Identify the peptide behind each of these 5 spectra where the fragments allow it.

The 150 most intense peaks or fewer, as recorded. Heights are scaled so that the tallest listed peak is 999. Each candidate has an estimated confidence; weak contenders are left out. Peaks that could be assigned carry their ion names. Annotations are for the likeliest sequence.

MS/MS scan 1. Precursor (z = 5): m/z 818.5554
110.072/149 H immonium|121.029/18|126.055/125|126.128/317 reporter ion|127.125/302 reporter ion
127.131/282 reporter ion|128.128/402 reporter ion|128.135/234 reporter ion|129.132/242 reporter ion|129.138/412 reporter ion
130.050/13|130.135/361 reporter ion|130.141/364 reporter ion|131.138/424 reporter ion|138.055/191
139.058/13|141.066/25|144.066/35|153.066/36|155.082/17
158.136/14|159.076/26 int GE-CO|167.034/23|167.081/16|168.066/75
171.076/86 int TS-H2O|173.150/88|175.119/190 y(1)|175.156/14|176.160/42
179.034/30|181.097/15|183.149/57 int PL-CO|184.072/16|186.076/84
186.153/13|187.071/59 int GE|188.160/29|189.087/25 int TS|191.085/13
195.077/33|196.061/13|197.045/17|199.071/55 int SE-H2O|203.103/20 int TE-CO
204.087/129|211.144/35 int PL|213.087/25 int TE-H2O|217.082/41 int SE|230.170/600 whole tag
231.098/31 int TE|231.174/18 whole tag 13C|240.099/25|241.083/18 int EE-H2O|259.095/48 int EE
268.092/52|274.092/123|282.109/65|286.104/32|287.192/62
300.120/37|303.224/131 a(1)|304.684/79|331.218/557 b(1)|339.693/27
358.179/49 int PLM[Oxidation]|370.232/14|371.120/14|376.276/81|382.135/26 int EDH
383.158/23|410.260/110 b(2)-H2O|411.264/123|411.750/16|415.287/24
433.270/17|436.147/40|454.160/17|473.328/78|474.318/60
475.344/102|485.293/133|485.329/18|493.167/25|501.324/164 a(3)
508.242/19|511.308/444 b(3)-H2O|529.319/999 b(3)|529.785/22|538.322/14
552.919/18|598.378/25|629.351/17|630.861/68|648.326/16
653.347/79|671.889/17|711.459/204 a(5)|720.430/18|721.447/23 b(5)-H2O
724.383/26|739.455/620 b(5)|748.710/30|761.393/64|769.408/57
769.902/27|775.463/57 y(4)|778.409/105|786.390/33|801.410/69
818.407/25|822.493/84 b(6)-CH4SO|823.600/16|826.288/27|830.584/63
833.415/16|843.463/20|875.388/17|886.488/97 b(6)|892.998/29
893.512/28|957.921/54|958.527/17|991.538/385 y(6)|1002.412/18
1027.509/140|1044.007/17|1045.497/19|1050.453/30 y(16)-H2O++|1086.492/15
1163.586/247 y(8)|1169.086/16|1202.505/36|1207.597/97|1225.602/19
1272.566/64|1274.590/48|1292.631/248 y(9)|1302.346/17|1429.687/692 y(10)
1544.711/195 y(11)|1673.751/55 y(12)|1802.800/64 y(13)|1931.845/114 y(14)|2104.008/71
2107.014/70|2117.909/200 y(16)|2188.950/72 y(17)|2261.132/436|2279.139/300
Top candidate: [TMT6plex]-TPTPLM[Oxidation]ANDS[Phospho]TETSEAGEEEEDHEGDSENK[TMT6plex]ER (low, 45%) / [TMT6plex]-TPTPLM[Oxidation]ANDSTETS[Phospho]EAGEEEEDHEGDSENK[TMT6plex]ER (very low, 25%) / [TMT6plex]-TPTPLM[Oxidation]ANDST[Phospho]ETSEAGEEEEDHEGDSENK[TMT6plex]ER (very low, 10%) / [TMT6plex]-TPTPLM[Oxidation]ANDSTET[Phospho]SEAGEEEEDHEGDSENK[TMT6plex]ER (very low, 10%)
The fragments leave the site open.
Protein match: Synaptic vesicle membrane protein VAT-1 homolog-like (VAT1L, Q9HCJ6)

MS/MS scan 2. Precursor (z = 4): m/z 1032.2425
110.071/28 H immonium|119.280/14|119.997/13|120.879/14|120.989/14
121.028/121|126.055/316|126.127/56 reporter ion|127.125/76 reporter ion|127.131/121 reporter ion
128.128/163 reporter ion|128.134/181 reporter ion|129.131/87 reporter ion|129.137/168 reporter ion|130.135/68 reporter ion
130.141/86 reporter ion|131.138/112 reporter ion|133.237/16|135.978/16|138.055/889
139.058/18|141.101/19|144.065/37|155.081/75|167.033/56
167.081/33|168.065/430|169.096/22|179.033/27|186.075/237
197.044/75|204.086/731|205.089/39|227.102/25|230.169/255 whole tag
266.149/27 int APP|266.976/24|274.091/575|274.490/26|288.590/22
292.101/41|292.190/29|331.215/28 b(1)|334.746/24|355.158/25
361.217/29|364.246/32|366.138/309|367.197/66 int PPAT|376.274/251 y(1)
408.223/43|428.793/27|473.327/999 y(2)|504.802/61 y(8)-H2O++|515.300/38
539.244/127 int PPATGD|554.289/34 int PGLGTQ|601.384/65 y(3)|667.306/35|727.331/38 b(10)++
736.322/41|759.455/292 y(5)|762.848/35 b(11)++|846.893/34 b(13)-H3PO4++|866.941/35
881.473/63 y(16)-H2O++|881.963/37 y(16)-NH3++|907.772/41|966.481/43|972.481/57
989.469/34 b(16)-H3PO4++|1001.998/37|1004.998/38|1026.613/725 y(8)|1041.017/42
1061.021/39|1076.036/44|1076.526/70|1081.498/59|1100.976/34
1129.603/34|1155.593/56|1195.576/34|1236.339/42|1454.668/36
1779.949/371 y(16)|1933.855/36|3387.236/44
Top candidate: [TMT6plex]-TS[Phospho]SVVEEHFQAS[Phospho]VSPTEAAPPATGDQSPGLGTQPK[TMT6plex] (very low, 20%) / [TMT6plex]-TSS[Phospho]VVEEHFQAS[Phospho]VSPTEAAPPATGDQSPGLGTQPK[TMT6plex] (very low, 20%) / [TMT6plex]-TS[Phospho]SVVEEHFQASVS[Phospho]PTEAAPPATGDQSPGLGTQPK[TMT6plex] (very low, 15%) / [TMT6plex]-TSS[Phospho]VVEEHFQASVS[Phospho]PTEAAPPATGDQSPGLGTQPK[TMT6plex] (very low, 10%) / other (very low, 35%)
The fragments leave the site open.

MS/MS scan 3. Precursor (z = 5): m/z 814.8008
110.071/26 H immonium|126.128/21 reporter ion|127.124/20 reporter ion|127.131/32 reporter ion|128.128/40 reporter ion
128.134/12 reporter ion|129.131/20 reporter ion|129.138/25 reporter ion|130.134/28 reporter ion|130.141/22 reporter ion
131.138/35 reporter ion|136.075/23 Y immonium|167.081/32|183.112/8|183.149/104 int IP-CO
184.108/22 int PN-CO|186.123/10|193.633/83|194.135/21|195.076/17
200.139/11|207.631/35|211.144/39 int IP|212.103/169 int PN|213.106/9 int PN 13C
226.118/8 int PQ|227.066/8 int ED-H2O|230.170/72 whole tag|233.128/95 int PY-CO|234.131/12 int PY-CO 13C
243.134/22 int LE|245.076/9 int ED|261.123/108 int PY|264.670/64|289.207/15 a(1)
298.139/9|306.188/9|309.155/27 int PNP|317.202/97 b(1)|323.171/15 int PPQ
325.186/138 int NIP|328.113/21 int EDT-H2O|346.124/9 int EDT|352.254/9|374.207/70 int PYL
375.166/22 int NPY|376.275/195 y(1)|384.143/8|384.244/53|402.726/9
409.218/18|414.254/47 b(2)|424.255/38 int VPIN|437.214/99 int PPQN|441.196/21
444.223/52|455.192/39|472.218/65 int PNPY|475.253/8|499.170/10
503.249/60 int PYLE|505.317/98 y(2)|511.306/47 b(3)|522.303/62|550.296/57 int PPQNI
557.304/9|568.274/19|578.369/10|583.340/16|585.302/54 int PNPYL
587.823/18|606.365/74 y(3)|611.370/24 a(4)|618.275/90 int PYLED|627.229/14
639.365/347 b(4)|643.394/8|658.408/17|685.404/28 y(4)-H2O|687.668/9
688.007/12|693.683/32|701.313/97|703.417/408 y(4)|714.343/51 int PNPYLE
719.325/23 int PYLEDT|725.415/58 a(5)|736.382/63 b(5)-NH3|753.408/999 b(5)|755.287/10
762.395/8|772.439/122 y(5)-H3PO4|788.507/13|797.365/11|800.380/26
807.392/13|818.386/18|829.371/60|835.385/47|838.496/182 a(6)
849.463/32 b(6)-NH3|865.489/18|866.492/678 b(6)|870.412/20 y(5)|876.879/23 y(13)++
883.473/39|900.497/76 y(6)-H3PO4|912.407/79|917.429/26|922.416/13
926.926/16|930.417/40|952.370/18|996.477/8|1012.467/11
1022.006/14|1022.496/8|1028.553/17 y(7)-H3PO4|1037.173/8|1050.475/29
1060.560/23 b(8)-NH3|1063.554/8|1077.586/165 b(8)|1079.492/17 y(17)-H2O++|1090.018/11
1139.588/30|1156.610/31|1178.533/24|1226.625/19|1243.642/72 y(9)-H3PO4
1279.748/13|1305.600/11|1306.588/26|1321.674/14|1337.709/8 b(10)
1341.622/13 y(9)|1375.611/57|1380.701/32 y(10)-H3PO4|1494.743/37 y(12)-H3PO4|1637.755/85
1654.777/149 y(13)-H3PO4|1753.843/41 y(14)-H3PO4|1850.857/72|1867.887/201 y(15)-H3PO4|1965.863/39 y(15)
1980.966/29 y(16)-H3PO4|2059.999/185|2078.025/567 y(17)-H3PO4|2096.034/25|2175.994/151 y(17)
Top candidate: [TMT6plex]-SPPQNIPNPYLEDTVPINVC[Carbamidomethyl]GGHSQQQS[Phospho]PTEK[TMT6plex] (high, 99%)
Cleavages seen: 17 of 31
Protein match: Junctional cadherin 5-associated protein (JCAD, Q9P266)

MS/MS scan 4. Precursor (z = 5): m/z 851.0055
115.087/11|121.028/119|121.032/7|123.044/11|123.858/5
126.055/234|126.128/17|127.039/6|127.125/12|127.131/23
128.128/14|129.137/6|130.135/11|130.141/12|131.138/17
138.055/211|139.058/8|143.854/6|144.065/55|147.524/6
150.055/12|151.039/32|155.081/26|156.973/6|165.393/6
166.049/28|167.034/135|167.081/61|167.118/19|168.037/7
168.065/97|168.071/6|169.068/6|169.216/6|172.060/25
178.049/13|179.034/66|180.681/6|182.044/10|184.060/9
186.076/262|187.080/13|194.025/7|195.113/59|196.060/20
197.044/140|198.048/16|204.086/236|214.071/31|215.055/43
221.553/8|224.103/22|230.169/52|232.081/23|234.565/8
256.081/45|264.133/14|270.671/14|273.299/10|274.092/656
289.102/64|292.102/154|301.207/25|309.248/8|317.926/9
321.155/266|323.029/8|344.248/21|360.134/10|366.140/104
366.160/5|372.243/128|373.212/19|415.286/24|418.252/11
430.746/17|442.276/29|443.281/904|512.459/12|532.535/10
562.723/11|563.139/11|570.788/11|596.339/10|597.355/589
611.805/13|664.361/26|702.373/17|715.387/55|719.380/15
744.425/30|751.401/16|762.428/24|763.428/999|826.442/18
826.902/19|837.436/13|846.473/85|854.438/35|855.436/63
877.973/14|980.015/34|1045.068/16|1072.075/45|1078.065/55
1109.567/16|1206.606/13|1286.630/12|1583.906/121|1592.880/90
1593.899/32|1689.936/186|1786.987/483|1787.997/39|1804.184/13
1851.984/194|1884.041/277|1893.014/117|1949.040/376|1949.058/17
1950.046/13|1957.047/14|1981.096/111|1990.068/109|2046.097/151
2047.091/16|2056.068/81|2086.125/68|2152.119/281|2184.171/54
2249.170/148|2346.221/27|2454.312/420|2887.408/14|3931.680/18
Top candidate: no peptide assigned

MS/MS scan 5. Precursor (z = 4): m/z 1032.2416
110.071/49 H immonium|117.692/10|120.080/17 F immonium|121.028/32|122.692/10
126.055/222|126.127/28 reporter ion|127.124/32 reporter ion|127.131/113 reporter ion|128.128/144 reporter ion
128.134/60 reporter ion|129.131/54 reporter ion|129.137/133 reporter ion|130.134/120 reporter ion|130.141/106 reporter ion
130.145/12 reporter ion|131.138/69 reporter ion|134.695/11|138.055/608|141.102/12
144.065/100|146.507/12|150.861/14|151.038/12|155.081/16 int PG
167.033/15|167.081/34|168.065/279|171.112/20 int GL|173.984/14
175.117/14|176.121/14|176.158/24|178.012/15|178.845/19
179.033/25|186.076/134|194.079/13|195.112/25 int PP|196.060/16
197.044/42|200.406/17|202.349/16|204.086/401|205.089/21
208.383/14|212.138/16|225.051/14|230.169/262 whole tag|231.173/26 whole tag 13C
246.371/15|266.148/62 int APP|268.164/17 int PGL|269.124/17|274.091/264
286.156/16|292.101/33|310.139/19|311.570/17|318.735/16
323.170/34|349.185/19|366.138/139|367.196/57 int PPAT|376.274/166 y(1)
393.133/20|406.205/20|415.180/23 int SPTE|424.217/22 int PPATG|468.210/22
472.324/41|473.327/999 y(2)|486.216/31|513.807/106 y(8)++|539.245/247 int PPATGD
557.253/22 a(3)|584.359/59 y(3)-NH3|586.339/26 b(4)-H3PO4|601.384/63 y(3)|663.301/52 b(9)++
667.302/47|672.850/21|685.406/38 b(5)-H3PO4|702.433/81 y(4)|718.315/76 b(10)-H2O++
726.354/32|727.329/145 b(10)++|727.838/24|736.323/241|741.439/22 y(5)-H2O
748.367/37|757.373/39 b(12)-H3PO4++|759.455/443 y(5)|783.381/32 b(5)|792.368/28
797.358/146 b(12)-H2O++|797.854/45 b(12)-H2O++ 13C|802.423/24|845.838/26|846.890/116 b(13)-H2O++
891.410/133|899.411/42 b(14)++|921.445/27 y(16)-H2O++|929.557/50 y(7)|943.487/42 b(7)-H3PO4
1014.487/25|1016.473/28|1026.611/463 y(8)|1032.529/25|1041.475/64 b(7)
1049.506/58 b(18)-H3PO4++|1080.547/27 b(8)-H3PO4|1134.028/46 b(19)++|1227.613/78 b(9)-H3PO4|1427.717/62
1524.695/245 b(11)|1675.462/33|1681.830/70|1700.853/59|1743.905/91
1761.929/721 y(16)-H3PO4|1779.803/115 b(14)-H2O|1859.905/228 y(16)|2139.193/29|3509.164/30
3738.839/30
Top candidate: [TMT6plex]-TS[Phospho]SVVEEHFQASVSPTEAAPPATGDQS[Phospho]PGLGTQPK[TMT6plex] (low, 40%) / [TMT6plex]-TSS[Phospho]VVEEHFQASVSPTEAAPPATGDQS[Phospho]PGLGTQPK[TMT6plex] (very low, 35%) / [TMT6plex]-T[Phospho]SSVVEEHFQASVSPTEAAPPATGDQS[Phospho]PGLGTQPK[TMT6plex] (very low, 15%) / other (very low, 10%)
The fragments leave the site open.
Protein match: Zinc finger ZZ-type and EF-hand domain-containing protein 1 (ZZEF1, O43149)

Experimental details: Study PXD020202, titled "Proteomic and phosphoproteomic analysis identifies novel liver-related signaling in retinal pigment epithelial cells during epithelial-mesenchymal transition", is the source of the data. The sample under study is from Homo sapiens. The digest was prepared with trypsin. Note that the instrument was Q Exactive. Processing: isotope clusters collapsed and converted to charge 1; other peaks left as measured.